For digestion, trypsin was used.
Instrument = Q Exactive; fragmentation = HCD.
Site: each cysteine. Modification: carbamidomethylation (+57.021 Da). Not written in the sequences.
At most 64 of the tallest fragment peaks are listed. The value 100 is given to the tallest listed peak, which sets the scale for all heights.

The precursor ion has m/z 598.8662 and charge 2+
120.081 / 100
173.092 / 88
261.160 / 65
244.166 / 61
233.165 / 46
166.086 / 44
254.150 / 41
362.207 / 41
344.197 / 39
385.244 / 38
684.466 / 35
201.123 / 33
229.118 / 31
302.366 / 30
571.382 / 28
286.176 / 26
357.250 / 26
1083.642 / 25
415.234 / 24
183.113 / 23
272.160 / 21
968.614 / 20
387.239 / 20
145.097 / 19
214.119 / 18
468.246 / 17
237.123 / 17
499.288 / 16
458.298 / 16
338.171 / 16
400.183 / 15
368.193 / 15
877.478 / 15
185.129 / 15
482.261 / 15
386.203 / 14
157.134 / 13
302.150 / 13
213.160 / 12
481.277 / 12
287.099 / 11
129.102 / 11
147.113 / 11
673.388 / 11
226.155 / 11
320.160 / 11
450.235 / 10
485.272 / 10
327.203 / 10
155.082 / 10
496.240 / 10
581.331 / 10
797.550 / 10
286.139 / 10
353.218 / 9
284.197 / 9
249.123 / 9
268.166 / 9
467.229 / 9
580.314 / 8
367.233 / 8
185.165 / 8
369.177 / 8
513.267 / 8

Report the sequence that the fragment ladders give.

Since the precursor at m/z 598.8662 has charge 2+, its neutral mass is 1195.718 Da.

y series from the C-terminal end, starting value H2O + H+ (19.018):
y1 147.113: +128.095 = K
y2 244.166: +97.053 = P
y3 357.250: +113.084 = L/I
y4 458.298: +101.048 = T
y5 571.382: +113.084 = L/I
y6 684.466: +113.084 = L/I
y7 797.550: +113.084 = L/I
y9 968.614: +171.064 = a mass that would fit G + N
y10 1083.642: +115.028 = D
From the last y ion up to MH+: 113.08 = L/I

From a start of one proton (1.007), the b ions read from the N-terminal end:
b2 229.118: +228.111 = a mass that would fit D + L/I, or E + V, or M + P
b3 286.139: +57.021 = G
b4 400.183: +114.044 = N
b5 513.267: +113.084 = L/I

The peptide matched here is IDGNLLITLPK; its mass is calculated as 1195.718 Da. The steps do not tell L from I, so the letters chosen there are not shown by the ladders.

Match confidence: 0.99
Assignments: 129.102 = y1-H2O+, 147.113 = y1+, 201.123 = a2+, 226.155 = y2-H2O+, 229.118 = b2+, 244.166 = y2+, 286.139 = b3+, 287.099 = DGN internal, 357.250 = y3+, 400.183 = b4+, 458.298 = y4+, 485.272 = a5+, 496.240 = b5-NH3+, 513.267 = b5+, 571.382 = y5+, 684.466 = y6+, 797.550 = y7+, 968.614 = y9+, 1083.642 = y10+